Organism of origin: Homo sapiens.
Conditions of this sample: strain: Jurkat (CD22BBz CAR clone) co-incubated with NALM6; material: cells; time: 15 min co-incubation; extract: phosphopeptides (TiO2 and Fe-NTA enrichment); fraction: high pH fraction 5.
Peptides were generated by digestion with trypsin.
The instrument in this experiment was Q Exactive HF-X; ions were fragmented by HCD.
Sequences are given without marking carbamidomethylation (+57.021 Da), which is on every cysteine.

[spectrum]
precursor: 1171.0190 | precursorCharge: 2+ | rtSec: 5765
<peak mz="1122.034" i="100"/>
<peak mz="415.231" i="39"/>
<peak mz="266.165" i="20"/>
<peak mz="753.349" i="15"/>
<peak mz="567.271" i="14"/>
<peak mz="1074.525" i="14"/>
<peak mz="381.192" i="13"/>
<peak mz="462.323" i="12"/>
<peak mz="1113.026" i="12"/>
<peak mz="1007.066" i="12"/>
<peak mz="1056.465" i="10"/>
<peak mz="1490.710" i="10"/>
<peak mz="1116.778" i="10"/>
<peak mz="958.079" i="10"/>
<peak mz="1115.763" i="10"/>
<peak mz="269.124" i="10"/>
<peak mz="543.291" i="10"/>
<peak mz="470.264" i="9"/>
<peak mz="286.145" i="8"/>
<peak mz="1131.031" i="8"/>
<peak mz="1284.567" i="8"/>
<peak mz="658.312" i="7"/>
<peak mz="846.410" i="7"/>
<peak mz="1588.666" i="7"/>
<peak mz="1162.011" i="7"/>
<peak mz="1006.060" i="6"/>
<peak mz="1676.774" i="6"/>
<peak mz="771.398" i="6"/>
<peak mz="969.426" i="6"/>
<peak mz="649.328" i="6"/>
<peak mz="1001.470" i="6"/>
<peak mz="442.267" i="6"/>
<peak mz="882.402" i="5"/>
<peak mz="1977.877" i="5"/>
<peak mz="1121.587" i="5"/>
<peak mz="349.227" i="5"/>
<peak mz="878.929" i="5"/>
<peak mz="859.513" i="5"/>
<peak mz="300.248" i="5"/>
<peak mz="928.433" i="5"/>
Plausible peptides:
1. LEEDR[+6.0201]QS[+79.9663]LDLSSEWWDDK[+4.0251] [0.99]
PTMs: a heavy SILAC label on R5, phosphorylation on S7 and a SILAC label on K18
Explained intensity: 56%
Cleavages seen: 9 of 17
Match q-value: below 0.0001
Source protein: Breast cancer metastasis-suppressor 1 (BRMS1, Q9HCU9)
Residues: 167-184
Taxon: Homo sapiens
Precursor neutral mass: 2340.023 Da
Order not shown by the fragments: L1-R5, Q6-L8, D9-L10, D17-K18
Ions assigned:
y2: 266.165
y3: 381.192
y4: 567.271
b5: 649.328
y5: 753.349
b7-H3PO4: 846.410
y14-H3PO4^2: 878.929
y6: 882.402
y7: 969.426
y8: 1056.465
b9-H3PO4: 1074.525
parent-H3PO4^2: 1122.034
parent-H2O^2: 1162.011
y10: 1284.567
b13-H3PO4: 1490.710
b13: 1588.666
b14-H3PO4: 1676.774
b16-H3PO4: 1977.877